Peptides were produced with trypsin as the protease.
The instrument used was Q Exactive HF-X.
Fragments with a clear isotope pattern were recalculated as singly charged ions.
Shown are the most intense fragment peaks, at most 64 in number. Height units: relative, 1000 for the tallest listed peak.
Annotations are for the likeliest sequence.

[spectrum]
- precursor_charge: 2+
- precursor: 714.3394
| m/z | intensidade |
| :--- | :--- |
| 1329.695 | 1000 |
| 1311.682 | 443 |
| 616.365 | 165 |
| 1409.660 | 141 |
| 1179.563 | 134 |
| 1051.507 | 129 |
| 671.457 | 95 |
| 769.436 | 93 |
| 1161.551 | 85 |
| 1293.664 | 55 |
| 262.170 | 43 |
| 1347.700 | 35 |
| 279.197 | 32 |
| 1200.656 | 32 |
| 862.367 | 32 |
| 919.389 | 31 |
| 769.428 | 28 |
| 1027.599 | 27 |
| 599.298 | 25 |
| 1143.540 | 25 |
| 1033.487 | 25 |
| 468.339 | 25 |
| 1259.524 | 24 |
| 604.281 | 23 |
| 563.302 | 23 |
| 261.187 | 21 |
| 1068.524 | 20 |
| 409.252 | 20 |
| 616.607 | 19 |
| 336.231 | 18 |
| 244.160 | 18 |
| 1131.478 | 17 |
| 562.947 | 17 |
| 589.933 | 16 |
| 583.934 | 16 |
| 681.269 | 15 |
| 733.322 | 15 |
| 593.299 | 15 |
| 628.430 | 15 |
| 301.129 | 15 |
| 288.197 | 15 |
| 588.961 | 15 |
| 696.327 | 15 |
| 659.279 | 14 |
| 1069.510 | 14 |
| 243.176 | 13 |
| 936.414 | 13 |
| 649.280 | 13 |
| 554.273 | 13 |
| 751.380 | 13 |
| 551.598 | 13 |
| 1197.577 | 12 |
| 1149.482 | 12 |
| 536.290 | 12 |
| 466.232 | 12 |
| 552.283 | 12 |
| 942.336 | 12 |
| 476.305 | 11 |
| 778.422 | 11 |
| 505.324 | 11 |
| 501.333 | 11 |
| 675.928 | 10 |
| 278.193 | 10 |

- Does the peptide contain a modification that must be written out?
  Yes. Modification list: a heavy SILAC label on R4, phosphorylation on S6, a SILAC label on K10 and a SILAC label on K12.

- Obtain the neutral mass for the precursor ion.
  1426.664 Da, obtained as 2 × (m/z − 1.00728).

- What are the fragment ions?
  y(2) +QK[Label:2H(4)] at 279.197 | y(4) +GK[Label:2H(4)] at 468.339 | b(10) at 1149.482 | y(2)-H2O at 261.187 | y(2)-NH3 at 262.170 | y(11)-H3PO4 at 1200.656 | b(6)-H3PO4 at 604.281 | b(7)-H3PO4 at 733.322 | b(8)-H3PO4 at 862.367 | b(8)-H2O at 942.336 | b(9)-H3PO4 at 919.389 | b(10)-H3PO4 at 1051.507 | b(10)-H2O at 1131.478 | b(11)-H3PO4 at 1179.563 | b(11)-H2O at 1259.524

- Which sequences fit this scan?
  1) EGDR[Label:13C(6)]AS[Phospho]EEGK[Label:2H(4)]QK[Label:2H(4)]	0.99

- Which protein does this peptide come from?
  E3 ubiquitin-protein ligase HUWE1 (HUWE1, Q7Z6Z7), residues 2047 to 2058.